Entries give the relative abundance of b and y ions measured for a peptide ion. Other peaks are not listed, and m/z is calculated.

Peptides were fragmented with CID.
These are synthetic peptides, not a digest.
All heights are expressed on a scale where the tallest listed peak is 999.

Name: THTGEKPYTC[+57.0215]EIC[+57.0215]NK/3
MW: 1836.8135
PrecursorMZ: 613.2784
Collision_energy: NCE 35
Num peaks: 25
239.1139 250 b2
261.1557 20 y2
340.1616 40 b3
421.1864 40 y3
462.6993 10 y7 2+
508.2458 20 b9 2+
526.2256 10 b5
534.2704 50 y4
588.2611 20 b10 2+
592.7574 290 y9 2+
652.7824 20 b11 2+
654.3206 20 b6
656.8049 80 y10 2+
663.3130 30 y5
709.3245 20 b12 2+
721.3262 10 y11 2+
749.8369 539 y12 2+
751.3734 110 b7
789.3398 10 b13 2+
800.3607 999 y13 2+
823.3437 50 y6
846.3613 50 b14 2+
924.3914 50 y7
1087.4547 10 y8
1184.5074 90 y9

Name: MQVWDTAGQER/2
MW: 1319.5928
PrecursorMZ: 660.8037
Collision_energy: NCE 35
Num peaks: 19
260.1064 450 b2
304.1616 60 y2
331.1668 20 y6 2+
359.1747 370 b3
432.2201 70 y3
489.2416 350 y4
531.2542 50 y9 2+
545.2541 170 b4
560.2787 180 y5
595.2834 80 y10 2+
761.3287 70 b6
776.3533 450 y7
832.3658 130 b7
889.3873 30 b8
962.4326 999 y8
1017.4459 60 b9
1061.5011 859 y9
1146.4884 40 b10
1189.5596 20 y10

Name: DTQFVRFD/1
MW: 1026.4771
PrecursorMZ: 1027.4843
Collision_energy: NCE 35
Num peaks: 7
492.2089 30 b4
591.2773 20 b5
683.3511 20 y5
747.3784 140 b6
811.4097 20 y6
894.4468 150 b7
912.4574 999 y7

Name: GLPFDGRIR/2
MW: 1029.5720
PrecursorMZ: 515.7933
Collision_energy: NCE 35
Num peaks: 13
175.1190 30 y1
251.1664 160 y4 2+
288.2030 30 y2
308.6799 10 y5 2+
430.7405 999 y7 2+
487.2825 30 y8 2+
501.3256 180 y4
530.2609 10 b5
616.3525 20 y5
743.3835 30 b7
763.4210 10 y6
856.4676 60 b8
860.4737 30 y7